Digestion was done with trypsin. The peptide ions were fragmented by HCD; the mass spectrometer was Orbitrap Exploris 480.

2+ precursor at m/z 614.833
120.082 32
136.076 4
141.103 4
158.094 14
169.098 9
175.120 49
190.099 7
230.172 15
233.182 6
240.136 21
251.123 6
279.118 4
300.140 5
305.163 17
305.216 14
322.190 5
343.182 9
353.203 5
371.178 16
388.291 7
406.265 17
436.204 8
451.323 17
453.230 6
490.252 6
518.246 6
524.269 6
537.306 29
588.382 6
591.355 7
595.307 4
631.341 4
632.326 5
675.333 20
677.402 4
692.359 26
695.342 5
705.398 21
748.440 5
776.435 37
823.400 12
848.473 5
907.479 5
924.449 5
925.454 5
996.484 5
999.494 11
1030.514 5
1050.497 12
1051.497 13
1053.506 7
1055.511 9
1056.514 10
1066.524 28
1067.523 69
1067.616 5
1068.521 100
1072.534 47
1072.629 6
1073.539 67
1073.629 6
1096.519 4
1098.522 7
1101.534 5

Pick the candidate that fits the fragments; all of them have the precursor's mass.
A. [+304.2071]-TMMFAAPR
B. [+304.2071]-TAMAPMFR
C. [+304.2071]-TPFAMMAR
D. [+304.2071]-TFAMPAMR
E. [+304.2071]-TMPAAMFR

Best fit: E

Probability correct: 0.99
Fragment assignments:
F immonium: 120.082
y(1)-NH3: 158.094
y(1): 175.120
internal PAA: 240.136
internal MPA: 300.140
y(2)-NH3: 305.163
whole tag: 305.216
y(2): 322.190
internal MPAA: 371.178
b(1): 406.265
y(3)-NH3: 436.204
y(3): 453.230
internal PAAMF: 518.246
y(4): 524.269
b(2): 537.306
y(5): 595.307
y(6)-NH3: 675.333
a(4): 677.402
y(6): 692.359
b(4): 705.398
a(5): 748.440
b(5): 776.435
y(7): 823.400
b(6): 907.479